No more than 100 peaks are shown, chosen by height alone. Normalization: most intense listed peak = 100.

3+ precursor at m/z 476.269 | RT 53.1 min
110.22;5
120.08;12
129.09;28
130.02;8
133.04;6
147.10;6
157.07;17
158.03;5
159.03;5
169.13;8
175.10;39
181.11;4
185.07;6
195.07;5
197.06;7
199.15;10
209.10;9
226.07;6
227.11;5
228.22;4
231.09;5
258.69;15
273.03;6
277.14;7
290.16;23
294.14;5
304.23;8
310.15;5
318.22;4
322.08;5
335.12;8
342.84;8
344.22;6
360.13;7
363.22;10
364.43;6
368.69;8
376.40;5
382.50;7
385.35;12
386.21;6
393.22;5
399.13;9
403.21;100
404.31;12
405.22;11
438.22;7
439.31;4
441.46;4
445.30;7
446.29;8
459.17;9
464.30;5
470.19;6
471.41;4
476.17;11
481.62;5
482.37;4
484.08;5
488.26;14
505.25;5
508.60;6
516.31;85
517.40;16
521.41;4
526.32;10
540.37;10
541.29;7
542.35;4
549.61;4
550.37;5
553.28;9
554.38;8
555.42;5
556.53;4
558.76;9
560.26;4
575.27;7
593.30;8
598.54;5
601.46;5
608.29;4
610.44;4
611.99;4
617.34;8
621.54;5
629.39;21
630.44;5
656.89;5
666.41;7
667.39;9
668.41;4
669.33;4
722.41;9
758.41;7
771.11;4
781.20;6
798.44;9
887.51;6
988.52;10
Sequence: NPVKTEELLLDR
Conf.: 0.99
Also possible: none
PTMs: none
Molecular formula: C62H107N17O21
Intensity explained: 44%
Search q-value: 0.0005
Protein match: Catalase-peroxidase (katG, A0ABU5LLH5)
Residues the ladder does not order: P2-V3
Peak annotations: 175.10 is y1; 290.16 is y2; 403.21 is y3; 516.31 is y4; 258.69 is y4++; 629.39 is y5; 758.41 is y6; 887.51 is y7; 988.52 is y8; 558.76 is y9++; 656.89 is y11++; 540.37 is b5; 669.33 is b6; 335.12 is b6++; 798.44 is b7; 157.07 is y1-H2O; 195.07 is b2-NH3; 294.14 is b3-NH3; 404.31 is y3 13C; 517.40 is y4 13C; 630.44 is y5 13C

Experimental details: Organisms in this study: Rhizobium sp. Leaf68 and Sphingomonas sp. Leaf257. Cleavage enzyme: trypsin. Recorded with HCD fragmentation (instrument: Orbitrap Fusion). Fragments were measured at unit resolution, so match them within 0.5 m/z.